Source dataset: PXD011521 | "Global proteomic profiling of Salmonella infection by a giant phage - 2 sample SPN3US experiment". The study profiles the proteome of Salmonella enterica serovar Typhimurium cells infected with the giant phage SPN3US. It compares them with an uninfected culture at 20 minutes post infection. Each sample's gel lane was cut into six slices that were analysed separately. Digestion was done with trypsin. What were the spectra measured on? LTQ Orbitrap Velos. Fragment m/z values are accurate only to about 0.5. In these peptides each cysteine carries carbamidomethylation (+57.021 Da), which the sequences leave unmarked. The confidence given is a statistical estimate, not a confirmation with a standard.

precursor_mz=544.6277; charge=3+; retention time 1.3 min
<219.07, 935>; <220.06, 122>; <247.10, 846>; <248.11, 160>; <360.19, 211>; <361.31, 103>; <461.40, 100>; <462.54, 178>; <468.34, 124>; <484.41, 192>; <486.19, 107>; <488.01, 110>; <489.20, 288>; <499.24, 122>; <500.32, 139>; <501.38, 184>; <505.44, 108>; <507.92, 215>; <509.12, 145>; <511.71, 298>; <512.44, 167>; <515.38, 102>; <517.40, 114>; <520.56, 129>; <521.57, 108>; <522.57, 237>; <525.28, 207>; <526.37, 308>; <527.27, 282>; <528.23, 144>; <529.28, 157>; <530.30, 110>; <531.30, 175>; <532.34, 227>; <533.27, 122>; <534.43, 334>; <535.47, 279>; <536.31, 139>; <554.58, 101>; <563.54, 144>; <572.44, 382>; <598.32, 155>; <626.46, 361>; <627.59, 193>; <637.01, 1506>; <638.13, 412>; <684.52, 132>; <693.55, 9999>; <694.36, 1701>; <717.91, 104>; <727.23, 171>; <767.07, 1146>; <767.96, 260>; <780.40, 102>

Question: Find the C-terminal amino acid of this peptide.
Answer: That is lysine (K).

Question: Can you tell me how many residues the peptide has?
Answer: A total of 15 residues.

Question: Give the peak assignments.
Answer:
a2+: 219.07
b2+: 247.10
b3+: 360.19
b4+: 489.20
y10++: 507.92
y14+++: 511.71
b10++: 526.37
y11++: 572.44
y12++: 637.01
y13++: 693.55
y14++: 767.07

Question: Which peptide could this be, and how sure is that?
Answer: VFLEESFAAGLHALK [secure, 99%]

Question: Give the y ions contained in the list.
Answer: y10, y11, y12, y13 and y14.

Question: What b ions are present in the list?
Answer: b2, b3, b4 and b10.

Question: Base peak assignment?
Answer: m/z 693.55 corresponds to y13++, i.e. the last 13 residues (LEESFAAGLHALK), charge 2+.

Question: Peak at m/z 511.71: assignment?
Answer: Identity of m/z 511.71: y14+++ - the last 14 residues (FLEESFAAGLHALK), charge 3+.